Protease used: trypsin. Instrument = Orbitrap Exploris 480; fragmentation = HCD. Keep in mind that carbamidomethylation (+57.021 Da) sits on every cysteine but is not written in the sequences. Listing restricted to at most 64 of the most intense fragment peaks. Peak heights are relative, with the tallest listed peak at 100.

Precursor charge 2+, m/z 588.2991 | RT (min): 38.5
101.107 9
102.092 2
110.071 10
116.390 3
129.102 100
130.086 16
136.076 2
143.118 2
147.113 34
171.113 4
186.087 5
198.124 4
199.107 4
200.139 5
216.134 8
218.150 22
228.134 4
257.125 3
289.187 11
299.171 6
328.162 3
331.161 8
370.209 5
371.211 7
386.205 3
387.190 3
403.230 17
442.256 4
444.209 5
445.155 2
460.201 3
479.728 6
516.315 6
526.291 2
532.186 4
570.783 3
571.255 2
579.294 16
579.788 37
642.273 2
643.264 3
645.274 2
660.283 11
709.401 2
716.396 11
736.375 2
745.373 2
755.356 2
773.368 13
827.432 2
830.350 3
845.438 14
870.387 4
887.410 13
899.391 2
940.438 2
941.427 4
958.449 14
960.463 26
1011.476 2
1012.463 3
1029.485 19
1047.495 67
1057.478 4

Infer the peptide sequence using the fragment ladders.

Given a precursor m/z of 588.2991 and a charge of 2+, the neutral mass equals 1174.584 Da.

y ladder as read from the C-terminus, with water plus a proton (19.018) as the base:
y1 147.113: +128.095 = K
y2 218.150: +71.037 = A
y3 289.187: +71.037 = A
y4 403.230: +114.043 = N
y5 516.315: +113.085 = L/I
y7 716.396: +200.081 = a gap that may be A + E (this step gives no order)
y8 845.438: +129.042 = E
y9 960.463: +115.025 = D
y10 1047.495: +87.032 = S
Delta (MH+ - last y): 128.10 = K

b series, read from the N-terminus, starting from a proton (1.007):
b2 216.134: +215.127 = a gap that may be K + S (this step gives no order)
b3 331.161: +115.027 = D
b4 460.201: +129.040 = E
b6 660.283: +200.082 = a gap that may be A + E (this step gives no order)
b7 773.368: +113.085 = L/I
b8 887.410: +114.042 = N
b9 958.449: +71.039 = A
b10 1029.485: +71.036 = A
Gap from the last b ion to MH+ - H2O: 128.10 = K

Reading, N- to C-terminus: KSDE<gap 200.082>LNAAK (unresolved stretches are given as masses). L = Leu or Ile.

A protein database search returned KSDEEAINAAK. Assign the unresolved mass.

The gap of 200.082 is EA, calculated 200.080.
Peptide mass: 1174.583 Da (calculated).

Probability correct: 99%
Identified fragments: 101.107 is a1; 129.102 is y1-H2O; 130.086 is y1-NH3; 147.113 is y1; 186.087 is internal NA; 198.124 is b2-H2O; 199.107 is b2-NH3; 200.139 is y2-H2O; 216.134 is b2; 218.150 is y2; 228.134 is internal IN; 257.125 is internal NAA; 289.187 is y3; 299.171 is internal AIN; 331.161 is b3; 370.209 is internal AINA; 386.205 is y4-NH3; 387.190 is b7^2+; 403.230 is y4; 444.209 is b8^2+; 445.155 is internal DEEA; 460.201 is b4; 479.728 is b9^2+; 516.315 is y5; 579.294 is precursor-H2O^2+; 579.788 is precursor-NH3^2+; 642.273 is b6-H2O; 643.264 is b6-NH3; 660.283 is b6; 716.396 is y7; 745.373 is a7; 755.356 is b7-H2O; 773.368 is b7; 827.432 is y8-H2O; 845.438 is y8; 870.387 is b8-NH3; 887.410 is b8; 940.438 is b9-H2O; 941.427 is b9-NH3; 958.449 is b9; 960.463 is y9; 1011.476 is b10-H2O; 1012.463 is b10-NH3; 1029.485 is b10; 1047.495 is y10